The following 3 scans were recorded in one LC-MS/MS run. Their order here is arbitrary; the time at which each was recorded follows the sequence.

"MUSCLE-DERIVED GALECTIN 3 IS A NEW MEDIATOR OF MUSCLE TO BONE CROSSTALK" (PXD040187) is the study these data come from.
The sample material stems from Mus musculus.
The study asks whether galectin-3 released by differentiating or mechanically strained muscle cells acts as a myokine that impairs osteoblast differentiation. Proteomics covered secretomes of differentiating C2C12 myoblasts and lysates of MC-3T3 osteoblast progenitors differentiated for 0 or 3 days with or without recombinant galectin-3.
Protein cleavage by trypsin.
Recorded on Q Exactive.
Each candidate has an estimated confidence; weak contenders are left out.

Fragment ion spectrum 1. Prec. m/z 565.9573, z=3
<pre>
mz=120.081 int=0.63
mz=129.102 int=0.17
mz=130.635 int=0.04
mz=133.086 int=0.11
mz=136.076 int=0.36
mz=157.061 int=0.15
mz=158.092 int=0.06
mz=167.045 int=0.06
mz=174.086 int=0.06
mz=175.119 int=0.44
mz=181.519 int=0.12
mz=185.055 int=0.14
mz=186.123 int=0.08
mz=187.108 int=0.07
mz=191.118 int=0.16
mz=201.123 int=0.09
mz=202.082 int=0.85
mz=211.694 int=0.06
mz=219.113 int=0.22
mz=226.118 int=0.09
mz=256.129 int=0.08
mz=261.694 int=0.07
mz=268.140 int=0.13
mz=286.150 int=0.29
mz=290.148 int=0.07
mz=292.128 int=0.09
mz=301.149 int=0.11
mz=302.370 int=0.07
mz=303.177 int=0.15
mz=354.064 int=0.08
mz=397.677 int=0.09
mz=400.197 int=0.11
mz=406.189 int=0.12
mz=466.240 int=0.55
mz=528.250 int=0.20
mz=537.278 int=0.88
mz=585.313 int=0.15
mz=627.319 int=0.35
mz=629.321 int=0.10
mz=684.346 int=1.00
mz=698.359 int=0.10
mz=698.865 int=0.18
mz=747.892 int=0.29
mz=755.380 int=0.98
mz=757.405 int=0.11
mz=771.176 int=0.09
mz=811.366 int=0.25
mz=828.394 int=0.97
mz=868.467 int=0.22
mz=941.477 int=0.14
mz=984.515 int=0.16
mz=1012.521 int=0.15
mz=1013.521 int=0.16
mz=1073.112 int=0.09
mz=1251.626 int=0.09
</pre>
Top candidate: SNVQRQDIAFAYQR (confident)
Peak identities: y1 +R (175.119), y2 +Q (303.177), y3 +Y (466.240), y4 +A (537.278), y5 +F (684.346), y6 +A (755.380), y7 +I (868.467), y11^2+ (698.359), y12^2+ +V (747.892), b2 +SN (202.082), b3 +V (301.149), b5 +QR (585.313), b7 +QD (828.394), b8 +I (941.477), b9 +A (1012.521), y1-NH3 (158.092), y2-NH3 (286.150), b2-NH3 (185.055), b7-NH3 (811.366), b7-NH3^2+ (406.189), a2 (174.086), a9 (984.515), int AF-CO (191.118), int AF (219.113), int AFA (290.148), int YQ (292.128), int RQD (400.197), int QRQD (528.250), immonium F (120.081), immonium Y (136.076), b9 isotope (1013.521)
Elution time: 36.0 minutes

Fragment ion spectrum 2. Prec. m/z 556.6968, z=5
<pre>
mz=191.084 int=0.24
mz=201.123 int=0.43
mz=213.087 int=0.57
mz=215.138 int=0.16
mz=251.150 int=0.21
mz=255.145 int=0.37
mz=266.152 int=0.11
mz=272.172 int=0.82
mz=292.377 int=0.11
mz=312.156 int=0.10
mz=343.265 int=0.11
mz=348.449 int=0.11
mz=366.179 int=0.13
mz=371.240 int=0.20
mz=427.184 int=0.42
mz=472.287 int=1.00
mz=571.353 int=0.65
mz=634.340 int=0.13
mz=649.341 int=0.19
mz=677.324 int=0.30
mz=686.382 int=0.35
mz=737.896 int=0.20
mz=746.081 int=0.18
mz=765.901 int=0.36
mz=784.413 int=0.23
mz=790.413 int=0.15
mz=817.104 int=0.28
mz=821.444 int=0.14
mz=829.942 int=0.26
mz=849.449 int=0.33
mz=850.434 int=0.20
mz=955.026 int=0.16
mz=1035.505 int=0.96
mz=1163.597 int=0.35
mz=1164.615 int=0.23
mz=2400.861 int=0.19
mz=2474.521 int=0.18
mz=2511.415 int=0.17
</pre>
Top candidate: ISMPDVDLHLKGPNVKGEYDVTVPR (confident)
Peak identities: y2 +PR (272.172), y3 +V (371.240), y4 +T (472.287), y5 +V (571.353), y6 +D (686.382), y7 +Y (849.449), y9 +GE (1035.505), y10 +K (1163.597), y14^2+ (765.901), y15^2+ +K (829.942), y17^2+ +HL (955.026), y20^3+ +VDL (746.081), y21^3+ +D (784.413), b2 +IS (201.123), y2-NH3 (255.145), y15-NH3^2+ (821.444), int PD (213.087), int LH (251.150), int PDV (312.156), int DLH (366.179), int PDVD (427.184), int PDVDLH (677.324)
Elution time: 63.9 minutes

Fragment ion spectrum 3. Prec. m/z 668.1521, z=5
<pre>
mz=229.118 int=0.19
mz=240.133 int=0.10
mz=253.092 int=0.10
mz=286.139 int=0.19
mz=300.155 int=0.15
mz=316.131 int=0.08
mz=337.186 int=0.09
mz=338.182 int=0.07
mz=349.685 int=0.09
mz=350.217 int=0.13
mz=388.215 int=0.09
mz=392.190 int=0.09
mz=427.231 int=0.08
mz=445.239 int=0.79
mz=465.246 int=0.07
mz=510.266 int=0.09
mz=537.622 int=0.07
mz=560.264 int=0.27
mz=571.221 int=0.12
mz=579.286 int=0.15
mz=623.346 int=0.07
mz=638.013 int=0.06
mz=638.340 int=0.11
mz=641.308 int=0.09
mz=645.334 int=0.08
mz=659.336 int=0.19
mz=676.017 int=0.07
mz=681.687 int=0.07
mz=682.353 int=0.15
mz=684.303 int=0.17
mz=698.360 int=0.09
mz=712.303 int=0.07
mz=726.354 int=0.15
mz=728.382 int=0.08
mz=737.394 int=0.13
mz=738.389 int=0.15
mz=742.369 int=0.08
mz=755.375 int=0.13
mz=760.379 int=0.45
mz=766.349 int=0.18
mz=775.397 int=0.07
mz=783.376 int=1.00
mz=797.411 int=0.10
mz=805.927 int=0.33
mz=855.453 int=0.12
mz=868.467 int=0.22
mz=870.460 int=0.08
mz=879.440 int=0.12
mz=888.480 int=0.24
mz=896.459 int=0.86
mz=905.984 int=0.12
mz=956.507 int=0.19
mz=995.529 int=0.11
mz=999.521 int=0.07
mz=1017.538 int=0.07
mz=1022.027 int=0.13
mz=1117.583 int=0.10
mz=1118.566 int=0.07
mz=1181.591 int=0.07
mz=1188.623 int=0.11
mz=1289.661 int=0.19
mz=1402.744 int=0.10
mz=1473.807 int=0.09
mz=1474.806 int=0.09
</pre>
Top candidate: VIHDNFGIVEGLMTTVHAITATQKTVDGPSGK (confident)
Peak identities: y4 (388.215), y5 +G (445.239), y6 +D (560.264), y7 +V (659.336), y8 +T (760.379), y9 +K (888.480), y11 +TQ (1117.583), y12 +A (1188.623), y13 +T (1289.661), y13^2+ (645.334), y14 +I (1402.744), y15 +A (1473.807), y15^2+ (737.394), y16^2+ +H (805.927), y16^3+ (537.622), y17^2+ +V (855.453), y18^2+ +T (905.984), y19^2+ +T (956.507), y19^3+ (638.013), y20^2+ +M (1022.027), y20^3+ (681.687), y22^3+ +GL (738.389), b3 +VIH (350.217), b4 +D (465.246), b5 +N (579.286), b6 +F (726.354), b7 +G (783.376), b7^2+ (392.190), b8 +I (896.459), b9 +V (995.529), b11 +EG (1181.591), y5-H2O (427.231), y8-H2O (742.369), y9-H2O (870.460), y10-NH3 (999.521), y15-H2O^2+ (728.382), y16-NH3^2+ (797.411), b7-NH3 (766.349), b8-NH3 (879.440), b14-NH3^2+ (755.375), a6 (698.360), a8 (868.467), int VE (229.118), int HD (253.092), int VEG (286.139), int EGL (300.155), int TVH (338.182), y15 isotope (1474.806)
Elution time: 92.8 minutes